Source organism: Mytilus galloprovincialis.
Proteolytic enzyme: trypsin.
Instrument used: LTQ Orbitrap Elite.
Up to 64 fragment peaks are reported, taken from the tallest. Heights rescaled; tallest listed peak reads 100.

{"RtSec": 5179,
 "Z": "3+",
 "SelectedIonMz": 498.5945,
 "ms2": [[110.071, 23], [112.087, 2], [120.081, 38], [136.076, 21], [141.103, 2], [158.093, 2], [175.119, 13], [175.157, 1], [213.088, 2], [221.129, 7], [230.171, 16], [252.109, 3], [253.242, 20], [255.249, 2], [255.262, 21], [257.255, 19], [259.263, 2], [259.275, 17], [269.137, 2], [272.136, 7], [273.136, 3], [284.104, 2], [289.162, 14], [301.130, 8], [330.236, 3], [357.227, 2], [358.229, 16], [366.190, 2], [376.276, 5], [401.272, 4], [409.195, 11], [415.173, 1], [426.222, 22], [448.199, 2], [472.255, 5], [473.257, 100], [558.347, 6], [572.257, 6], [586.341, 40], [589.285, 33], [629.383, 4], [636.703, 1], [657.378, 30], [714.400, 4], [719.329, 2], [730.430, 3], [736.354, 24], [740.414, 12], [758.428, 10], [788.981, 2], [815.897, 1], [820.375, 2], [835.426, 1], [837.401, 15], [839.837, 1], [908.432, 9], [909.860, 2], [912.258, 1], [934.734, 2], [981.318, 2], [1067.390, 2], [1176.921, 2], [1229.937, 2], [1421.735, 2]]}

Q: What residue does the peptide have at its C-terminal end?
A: R (arginine).

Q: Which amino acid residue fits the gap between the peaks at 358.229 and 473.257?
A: Spacing 115.028 -> aspartate (D), residue mass 115.027.

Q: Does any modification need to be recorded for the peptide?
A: Yes. Mods: a TMT 6/10/11-plex tag on the N-terminus.

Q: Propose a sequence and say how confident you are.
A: [+229.1629]-QDLATFYHNR
Certainty: 0.99

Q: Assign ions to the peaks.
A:
y1	175.119
y2	289.162
y3	426.222
y4	589.285
y5	736.354
y6	837.401
y7	908.432
b1	358.229
b2	473.257
b3	586.341
b4	657.378
b5	758.428
y1-NH3	158.093
y2-NH3	272.136
y3-NH3	409.195
y4-NH3	572.257
y5-NH3	719.329
y6-NH3	820.375
b5-H2O	740.414
a1	330.236
a3	558.347
a4	629.383
a5	730.430
internal HN	252.109
internal YH-CO	273.136
internal YH	301.130
internal YHN	415.173
internal FYH	448.199
imm H	110.071
imm R-NH3	112.087
imm F	120.081
imm Y	136.076
intact tag	230.171